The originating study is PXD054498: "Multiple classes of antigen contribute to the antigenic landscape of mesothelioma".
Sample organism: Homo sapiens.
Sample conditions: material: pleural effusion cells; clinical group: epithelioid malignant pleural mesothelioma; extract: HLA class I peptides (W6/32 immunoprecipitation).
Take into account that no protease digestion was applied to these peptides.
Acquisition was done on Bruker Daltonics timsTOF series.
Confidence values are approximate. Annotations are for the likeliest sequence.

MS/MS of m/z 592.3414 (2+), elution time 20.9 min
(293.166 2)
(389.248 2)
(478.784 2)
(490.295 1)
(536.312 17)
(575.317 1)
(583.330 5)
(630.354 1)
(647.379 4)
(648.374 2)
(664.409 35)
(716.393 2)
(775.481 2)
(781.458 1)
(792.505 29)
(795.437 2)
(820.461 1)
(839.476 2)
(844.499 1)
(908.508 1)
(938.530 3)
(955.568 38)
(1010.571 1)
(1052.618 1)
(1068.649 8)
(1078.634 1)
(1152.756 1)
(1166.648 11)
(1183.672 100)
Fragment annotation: 389.248 y3, 490.295 int(KFLT), 536.312 y4, 583.330 parent-18^2, 630.354 b5-18, 647.379 y5-17, 648.374 b5, 664.409 y5, 775.481 y6-17, 792.505 y6, 795.437 b6, 908.508 b7, 938.530 y7-17, 955.568 y7, 1068.649 y8, 1183.672 parent
Peptide: DIYKKFLTR (confidence 0.99)
Modified residues: none
Molecular formula: C56H90N14O14
Calculated mass: 1182.6761 Da
Precursor mass error: -6.6 ppm
Backbone bonds with an ion: 7 of 8
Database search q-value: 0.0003
Protein match: Phosphatidylinositol-binding clathrin assembly protein (PICALM, Q13492)
Species: Homo sapiens
Neutral mass: 1182.668 Da
Residues whose order the peaks leave open: T8-R9